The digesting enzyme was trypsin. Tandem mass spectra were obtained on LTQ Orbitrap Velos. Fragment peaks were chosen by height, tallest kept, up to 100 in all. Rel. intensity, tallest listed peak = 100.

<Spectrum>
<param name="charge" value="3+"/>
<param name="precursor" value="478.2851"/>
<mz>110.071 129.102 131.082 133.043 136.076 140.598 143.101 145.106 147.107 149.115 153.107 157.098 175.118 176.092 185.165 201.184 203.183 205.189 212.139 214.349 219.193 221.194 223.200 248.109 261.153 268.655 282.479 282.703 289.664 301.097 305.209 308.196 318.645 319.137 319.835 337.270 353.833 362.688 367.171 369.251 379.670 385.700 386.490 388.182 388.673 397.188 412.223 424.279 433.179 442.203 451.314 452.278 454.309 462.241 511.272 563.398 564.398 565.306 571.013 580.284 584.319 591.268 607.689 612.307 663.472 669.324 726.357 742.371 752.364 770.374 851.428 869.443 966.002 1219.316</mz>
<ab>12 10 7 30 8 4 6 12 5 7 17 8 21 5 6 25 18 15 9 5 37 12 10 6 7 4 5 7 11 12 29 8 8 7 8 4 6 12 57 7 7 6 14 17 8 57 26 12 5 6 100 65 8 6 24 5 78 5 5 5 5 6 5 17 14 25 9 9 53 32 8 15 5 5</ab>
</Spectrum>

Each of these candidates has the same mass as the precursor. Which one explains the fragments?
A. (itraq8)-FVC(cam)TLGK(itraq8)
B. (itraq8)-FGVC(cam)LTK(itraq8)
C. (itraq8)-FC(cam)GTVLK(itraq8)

C fits best. Matched ions (b and y): 2 for A, 2 for B and 9 for C.

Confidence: very strong
What each peak is: y1 (451.314) | y2 (564.398) | y2²⁺ (282.703) | y3 (663.472) | b1 (452.278) | b2 (612.307) | b3 (669.324) | b4 (770.374) | b5 (869.443) | b4-H2O (752.364) | b5-H2O (851.428) | a1 (424.279) | C(cam) immonium (133.043) | intact tag (305.209)